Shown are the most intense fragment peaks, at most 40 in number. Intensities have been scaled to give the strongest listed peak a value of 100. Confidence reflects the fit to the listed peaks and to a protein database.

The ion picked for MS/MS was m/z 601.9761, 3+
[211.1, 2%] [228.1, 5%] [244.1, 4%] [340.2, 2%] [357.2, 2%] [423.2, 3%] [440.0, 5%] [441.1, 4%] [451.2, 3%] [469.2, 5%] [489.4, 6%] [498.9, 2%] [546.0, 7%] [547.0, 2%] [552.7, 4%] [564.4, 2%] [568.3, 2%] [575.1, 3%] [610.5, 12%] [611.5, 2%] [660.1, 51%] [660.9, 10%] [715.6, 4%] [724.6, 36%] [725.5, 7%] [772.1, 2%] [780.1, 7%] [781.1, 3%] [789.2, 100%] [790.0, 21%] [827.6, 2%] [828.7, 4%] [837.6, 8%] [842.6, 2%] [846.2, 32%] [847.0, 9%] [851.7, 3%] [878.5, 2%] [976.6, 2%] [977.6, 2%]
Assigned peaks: 244.1 = y2; 878.5 = y7; 440.0 = y7++; 489.4 = y8++; 546.0 = y9++; 610.5 = y10++; 660.1 = y11++; 724.6 = y12++; 789.2 = y13++; 846.2 = y14++; 228.1 = b2; 357.2 = b3; 340.2 = b3-NH3; 469.2 = b4-NH3
Matches:
1. LNEEVEIVGYREEPK (prob. 99%)
Formula: C79H126N20O28; Calculated mass: 1802.9050 Da; Precursor mass error: +0.8 ppm; Bonds covered: 9 of 14; Residues whose order the peaks leave open: G9-E13, P14-K15

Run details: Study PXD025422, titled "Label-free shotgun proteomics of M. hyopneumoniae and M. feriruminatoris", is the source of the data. Species listed for the study: Mesomycoplasma hyopneumoniae 232 and Mycoplasma feriruminatoris. Conditions of this sample: strain: 232; material: cells; medium: Hayflick medium without glucose with 0.5% sodium pyruvate; time: 48 h growth. The protease used was trypsin. Precursors were fragmented using CID; instrument: LTQ Orbitrap Velos. Fragment masses are of low resolution, good to about 0.5 m/z.